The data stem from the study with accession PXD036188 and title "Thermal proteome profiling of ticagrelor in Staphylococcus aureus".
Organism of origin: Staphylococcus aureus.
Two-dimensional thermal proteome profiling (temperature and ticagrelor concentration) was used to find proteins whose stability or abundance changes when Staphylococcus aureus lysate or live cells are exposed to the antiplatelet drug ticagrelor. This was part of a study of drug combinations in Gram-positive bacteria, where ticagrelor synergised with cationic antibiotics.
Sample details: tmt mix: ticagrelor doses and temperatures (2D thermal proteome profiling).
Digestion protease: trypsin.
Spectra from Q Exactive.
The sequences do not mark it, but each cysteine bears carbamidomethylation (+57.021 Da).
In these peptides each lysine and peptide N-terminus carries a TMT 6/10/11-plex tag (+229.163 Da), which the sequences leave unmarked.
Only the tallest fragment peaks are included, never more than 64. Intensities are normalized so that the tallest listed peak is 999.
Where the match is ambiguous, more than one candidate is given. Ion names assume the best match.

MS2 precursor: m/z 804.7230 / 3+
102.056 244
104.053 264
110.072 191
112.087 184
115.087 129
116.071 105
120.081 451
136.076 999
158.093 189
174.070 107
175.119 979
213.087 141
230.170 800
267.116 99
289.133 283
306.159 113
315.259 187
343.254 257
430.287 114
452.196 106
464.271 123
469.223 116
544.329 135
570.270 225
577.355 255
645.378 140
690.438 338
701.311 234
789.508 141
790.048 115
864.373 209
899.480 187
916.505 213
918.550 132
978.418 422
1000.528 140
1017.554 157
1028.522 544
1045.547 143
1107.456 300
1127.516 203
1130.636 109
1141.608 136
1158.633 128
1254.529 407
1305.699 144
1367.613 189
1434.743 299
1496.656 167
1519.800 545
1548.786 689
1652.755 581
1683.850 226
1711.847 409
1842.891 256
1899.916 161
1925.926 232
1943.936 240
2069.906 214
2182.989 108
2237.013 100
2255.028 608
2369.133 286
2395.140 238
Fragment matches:
m/z 102.056: E immonium
m/z 104.053: M immonium
m/z 112.087: R-17 immonium
m/z 120.081: F immonium
m/z 136.076: Y immonium
m/z 158.093: y1-17
m/z 175.119: y1
m/z 230.170: cleaved tag
m/z 289.133: y2-17
m/z 306.159: y2
m/z 315.259: a1
m/z 343.254: b1
m/z 430.287: b2
m/z 452.196: y3-17
m/z 469.223: y3
m/z 544.329: b3
m/z 570.270: y4
m/z 645.378: b4
m/z 701.311: y5
m/z 864.373: y6
m/z 899.480: b6-17
m/z 916.505: b6
m/z 978.418: y7
m/z 1017.554: a7
m/z 1028.522: b7-17
m/z 1045.547: b7
m/z 1107.456: y8
m/z 1130.636: a8
m/z 1141.608: b8-17
m/z 1158.633: b8
m/z 1254.529: y9
m/z 1305.699: b9
m/z 1367.613: y10
m/z 1434.743: b10
m/z 1496.656: y11
m/z 1548.786: b11
m/z 1652.755: y12
m/z 1683.850: a12
m/z 1711.847: b12
m/z 1842.891: b13
m/z 1925.926: b14-18
m/z 1943.936: b14
m/z 2069.906: y16
Candidate sequences:
1. LSNTDREIFENYMTYMR	firm, 99%
PTMs: only the fixed ones; Monoisotopic mass: 2411.1453 Da; Bonds covered: 16 of 16; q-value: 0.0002; Residues whose order the peaks leave open: none